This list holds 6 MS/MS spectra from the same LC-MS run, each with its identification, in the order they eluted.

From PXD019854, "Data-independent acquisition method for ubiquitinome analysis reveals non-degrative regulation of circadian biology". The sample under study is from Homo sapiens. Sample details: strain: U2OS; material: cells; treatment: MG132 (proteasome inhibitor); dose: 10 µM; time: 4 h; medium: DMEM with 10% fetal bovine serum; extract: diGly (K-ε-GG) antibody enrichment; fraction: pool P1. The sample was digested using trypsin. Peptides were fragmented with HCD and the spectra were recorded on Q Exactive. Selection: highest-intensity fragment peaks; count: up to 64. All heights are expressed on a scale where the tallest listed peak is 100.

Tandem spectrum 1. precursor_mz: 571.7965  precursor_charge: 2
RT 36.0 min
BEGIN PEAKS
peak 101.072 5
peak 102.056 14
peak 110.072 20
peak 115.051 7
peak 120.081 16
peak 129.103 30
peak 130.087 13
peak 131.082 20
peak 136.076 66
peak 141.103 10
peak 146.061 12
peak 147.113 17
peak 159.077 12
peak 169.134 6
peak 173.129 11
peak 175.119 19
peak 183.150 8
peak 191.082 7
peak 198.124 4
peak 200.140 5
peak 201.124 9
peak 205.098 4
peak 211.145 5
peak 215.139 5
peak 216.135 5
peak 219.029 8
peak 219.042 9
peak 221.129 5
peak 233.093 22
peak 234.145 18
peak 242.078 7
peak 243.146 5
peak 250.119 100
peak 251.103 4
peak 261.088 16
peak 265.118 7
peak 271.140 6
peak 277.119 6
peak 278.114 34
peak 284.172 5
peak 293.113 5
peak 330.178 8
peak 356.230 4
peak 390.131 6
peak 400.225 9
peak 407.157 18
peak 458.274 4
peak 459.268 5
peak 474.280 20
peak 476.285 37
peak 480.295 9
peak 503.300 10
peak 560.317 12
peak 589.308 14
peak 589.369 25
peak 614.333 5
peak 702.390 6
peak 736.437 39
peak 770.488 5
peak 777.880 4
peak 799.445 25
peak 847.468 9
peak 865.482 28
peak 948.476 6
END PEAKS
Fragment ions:
- 102.056: E immonium
- 120.081: F immonium
- 129.103: y1-H2O+
- 130.087: y1-NH3+
- 136.076: Y immonium
- 147.113: y1+
- 216.135: y2-H2O+
- 234.145: y2+
- 250.119: a2+
- 261.088: b2-NH3+
- 265.118: YE-CO internal
- 277.119: EF internal
- 278.114: b2+
- 293.113: YE internal
- 330.178: K[GG]S internal
- 356.230: LK[GG] internal
- 390.131: b3-NH3+
- 407.157: b3+
- 458.274: y3-H2O+
- 476.285: y3+
- 503.300: FLK[GG] internal
- 589.369: y4+
- 736.437: y5+
- 847.468: y6-H2O+
- 865.482: y6+
Putative peptide: NYEFLK[GG]SK (confidence 0.99)
Modifications: a diglycine remnant of ubiquitin on K6
Molecular formula: C52H79N13O16
Share of listed intensity explained: 60%
Order not shown by the fragments: N1-Y2

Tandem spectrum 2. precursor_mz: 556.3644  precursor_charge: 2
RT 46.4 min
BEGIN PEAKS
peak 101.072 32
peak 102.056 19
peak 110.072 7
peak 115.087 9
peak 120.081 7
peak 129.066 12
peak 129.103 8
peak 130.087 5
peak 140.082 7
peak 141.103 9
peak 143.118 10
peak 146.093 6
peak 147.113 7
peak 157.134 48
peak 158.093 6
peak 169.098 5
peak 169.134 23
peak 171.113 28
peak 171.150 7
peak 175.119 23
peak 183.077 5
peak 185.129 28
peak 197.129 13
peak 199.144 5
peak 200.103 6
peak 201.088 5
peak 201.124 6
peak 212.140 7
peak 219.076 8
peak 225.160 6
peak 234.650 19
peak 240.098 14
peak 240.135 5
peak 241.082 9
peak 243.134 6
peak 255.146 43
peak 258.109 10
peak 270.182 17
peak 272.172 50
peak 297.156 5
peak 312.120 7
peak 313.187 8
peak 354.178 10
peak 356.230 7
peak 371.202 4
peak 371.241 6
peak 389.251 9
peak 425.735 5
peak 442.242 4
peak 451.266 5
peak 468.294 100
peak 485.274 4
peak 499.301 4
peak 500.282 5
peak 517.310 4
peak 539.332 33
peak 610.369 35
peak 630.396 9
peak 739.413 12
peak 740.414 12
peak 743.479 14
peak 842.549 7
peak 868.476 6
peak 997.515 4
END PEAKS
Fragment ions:
- 101.072: Q immonium
- 129.103: y1-H2O+
- 130.087: y1-NH3+
- 143.118: a2+
- 147.113: y1+
- 171.113: b2+
- 270.182: b3+
- 371.241: y2-H2O+
- 389.251: y2+
- 499.301: y3-H2O+
- 500.282: y3-NH3+
- 517.310: y3+
- 630.396: y4+
- 743.479: y5+
- 842.549: y6+
Putative peptide: VAVVLIQK[GG]K (confidence 0.90)
Modifications: a diglycine remnant of ubiquitin on K8
Molecular formula: C51H94N14O13
Share of listed intensity explained: 19%
Order not shown by the fragments: V1-A2

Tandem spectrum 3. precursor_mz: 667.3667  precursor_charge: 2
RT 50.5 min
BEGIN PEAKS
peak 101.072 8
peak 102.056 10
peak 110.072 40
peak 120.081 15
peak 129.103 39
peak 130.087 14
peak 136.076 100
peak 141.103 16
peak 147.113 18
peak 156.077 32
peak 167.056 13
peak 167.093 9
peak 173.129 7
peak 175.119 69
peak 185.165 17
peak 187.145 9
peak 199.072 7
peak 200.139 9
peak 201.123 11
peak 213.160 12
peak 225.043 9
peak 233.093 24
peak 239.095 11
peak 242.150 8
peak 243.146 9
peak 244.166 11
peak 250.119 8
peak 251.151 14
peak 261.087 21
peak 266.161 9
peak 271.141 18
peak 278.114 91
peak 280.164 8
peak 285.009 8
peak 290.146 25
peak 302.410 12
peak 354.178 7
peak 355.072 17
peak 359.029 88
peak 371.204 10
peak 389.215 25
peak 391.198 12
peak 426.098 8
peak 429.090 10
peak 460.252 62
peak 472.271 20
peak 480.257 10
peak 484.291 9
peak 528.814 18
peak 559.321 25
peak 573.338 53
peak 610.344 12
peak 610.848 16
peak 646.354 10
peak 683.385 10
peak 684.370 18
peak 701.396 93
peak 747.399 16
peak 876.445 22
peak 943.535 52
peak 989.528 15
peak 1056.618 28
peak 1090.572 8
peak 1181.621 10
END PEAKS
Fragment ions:
- 101.072: Q immonium
- 136.076: Y immonium
- 175.119: y1+
- 242.150: QI internal
- 250.119: a2+
- 261.087: b2-NH3+
- 278.114: b2+
- 290.146: y2+
- 371.204: y3-H2O+
- 389.215: y3+
- 391.198: b3+
- 460.252: y4+
- 472.271: y7++
- 484.291: LK[GG]Q internal
- 528.814: y8++
- 573.338: y5+
- 683.385: y6-H2O+
- 684.370: y6-NH3+
- 701.396: y6+
- 943.535: y7+
- 1056.618: y8+
Putative peptide: YNLK[GG]QIAVDR (confidence 0.99)
Modifications: a diglycine remnant of ubiquitin on K4
Molecular formula: C58H96N18O18
Share of listed intensity explained: 52%
Order not shown by the fragments: Y1-N2

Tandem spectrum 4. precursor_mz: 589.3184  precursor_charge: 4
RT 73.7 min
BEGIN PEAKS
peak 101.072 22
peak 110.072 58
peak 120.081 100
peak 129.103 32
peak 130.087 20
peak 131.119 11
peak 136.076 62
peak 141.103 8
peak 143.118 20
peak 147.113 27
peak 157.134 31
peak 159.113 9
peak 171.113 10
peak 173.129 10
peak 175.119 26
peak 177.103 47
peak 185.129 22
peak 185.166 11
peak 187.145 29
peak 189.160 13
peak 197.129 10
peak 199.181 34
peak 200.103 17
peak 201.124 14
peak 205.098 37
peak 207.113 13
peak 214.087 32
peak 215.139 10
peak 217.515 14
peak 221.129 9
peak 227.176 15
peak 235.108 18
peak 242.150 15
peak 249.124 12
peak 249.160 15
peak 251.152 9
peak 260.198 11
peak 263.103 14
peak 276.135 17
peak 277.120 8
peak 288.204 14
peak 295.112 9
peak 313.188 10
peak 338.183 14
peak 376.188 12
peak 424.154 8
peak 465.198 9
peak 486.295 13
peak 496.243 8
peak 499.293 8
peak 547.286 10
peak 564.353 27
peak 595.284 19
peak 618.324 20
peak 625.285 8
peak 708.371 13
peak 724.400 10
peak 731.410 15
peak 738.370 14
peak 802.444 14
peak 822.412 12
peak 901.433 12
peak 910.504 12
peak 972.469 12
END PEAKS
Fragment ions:
- 101.072: Q immonium
- 110.072: H immonium
- 136.076: Y immonium
- 157.134: a2+
- 175.119: y1+
- 185.129: b2+
- 313.188: b3+
- 338.183: y2+
- 595.284: y4+
- 708.371: y5+
- 822.412: y6+
Putative peptide: IAQLSDIHAVK[GG]ELNLQEYR (confidence 0.90)
Modifications: a diglycine remnant of ubiquitin on K11
Molecular formula: C103H168N30O33
Share of listed intensity explained: 24%
Order not shown by the fragments: I1-A2, L4-L13, Q16-E17
Another precursor seems to contribute: FM[Oxidation]EFVSVSVTHPELK/3 at m/z 589.30, with y1+ 147.113, y2+ 260.198, b2+ 295.112, b3+ 424.154, y4+ 486.295, y6+ 724.400, y8+ 910.504

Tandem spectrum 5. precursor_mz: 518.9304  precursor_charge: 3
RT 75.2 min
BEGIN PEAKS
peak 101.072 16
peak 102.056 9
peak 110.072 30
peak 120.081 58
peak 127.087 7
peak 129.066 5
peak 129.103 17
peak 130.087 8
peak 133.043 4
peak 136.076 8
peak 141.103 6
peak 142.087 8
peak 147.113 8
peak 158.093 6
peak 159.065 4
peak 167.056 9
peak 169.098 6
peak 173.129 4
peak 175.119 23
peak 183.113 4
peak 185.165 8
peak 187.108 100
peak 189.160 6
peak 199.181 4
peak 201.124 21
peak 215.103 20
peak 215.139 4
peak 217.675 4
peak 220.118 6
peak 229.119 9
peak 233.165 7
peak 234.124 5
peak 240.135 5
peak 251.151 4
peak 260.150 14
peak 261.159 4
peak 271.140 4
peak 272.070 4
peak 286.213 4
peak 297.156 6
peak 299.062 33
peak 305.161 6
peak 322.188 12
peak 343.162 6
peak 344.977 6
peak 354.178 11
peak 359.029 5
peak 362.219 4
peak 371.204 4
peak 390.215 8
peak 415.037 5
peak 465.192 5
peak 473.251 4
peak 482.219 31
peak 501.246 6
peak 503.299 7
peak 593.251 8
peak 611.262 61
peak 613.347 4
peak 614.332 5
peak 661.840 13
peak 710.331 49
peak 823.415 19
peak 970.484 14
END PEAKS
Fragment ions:
- 101.072: Q immonium
- 102.056: E immonium
- 120.081: F immonium
- 133.043: C(cam) immonium
- 158.093: y1-NH3+
- 175.119: y1+
- 187.108: a2+
- 201.124: VE-CO internal
- 215.103: b2+
- 229.119: VE internal
- 233.165: FL-CO internal
- 261.159: FL internal
- 305.161: y2-NH3+
- 322.188: y2+
- 343.162: b3+
- 362.219: K[GG]F-CO internal
- 371.204: QK[GG] internal
- 390.215: K[GG]F internal
- 465.192: y3-NH3+
- 482.219: y3+
- 503.299: K[GG]FL internal
- 593.251: y4-H2O+
- 611.262: y4+
- 661.840: y9-H2O++
- 710.331: y5+
- 823.415: y6+
- 970.484: y7+
Putative peptide: DVQK[GG]FLVEC[Carbamidomethyl]FR (confidence 0.99)
Modifications: a diglycine remnant of ubiquitin on K4 and carbamidomethylation on C9
Molecular formula: C69H107N19O20S
Share of listed intensity explained: 65%
Order not shown by the fragments: D1-V2

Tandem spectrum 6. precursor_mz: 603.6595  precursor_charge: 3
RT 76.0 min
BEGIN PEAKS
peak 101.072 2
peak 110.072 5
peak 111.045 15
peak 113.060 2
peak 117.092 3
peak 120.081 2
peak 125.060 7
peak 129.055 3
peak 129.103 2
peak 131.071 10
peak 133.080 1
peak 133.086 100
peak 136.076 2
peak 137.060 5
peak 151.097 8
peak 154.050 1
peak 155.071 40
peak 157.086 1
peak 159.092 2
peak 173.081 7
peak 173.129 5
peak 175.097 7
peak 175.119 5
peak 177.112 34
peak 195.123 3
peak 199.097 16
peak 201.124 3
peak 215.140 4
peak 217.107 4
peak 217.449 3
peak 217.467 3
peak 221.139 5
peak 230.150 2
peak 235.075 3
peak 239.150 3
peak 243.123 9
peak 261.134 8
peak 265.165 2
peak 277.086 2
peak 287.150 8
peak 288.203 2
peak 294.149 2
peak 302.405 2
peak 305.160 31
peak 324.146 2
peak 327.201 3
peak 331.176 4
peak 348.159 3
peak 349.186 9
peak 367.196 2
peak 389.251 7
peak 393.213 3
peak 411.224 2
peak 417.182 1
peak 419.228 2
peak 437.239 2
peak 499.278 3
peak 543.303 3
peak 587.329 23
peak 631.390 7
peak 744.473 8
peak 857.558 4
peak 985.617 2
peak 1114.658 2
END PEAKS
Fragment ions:
- 101.072: Q immonium
- 173.129: a2+
- 175.119: y1+
- 201.124: b2+
- 288.203: y2+
- 348.159: b3+
- 389.251: y3+
- 417.182: b4-H2O+
- 631.390: y4+
- 744.473: y5+
- 857.558: y6+
- 985.617: y7+
- 1114.658: y8+
Putative peptide: LSM[Oxidation]SLM[Oxidation]EQLLK[GG]TLR (confidence 0.90)
Modifications: oxidation on M3, oxidation on M6 and a diglycine remnant of ubiquitin on K11
Molecular formula: C76H137N21O25S2
Share of listed intensity explained: 11%
Order not shown by the fragments: L1-S2, S4-M6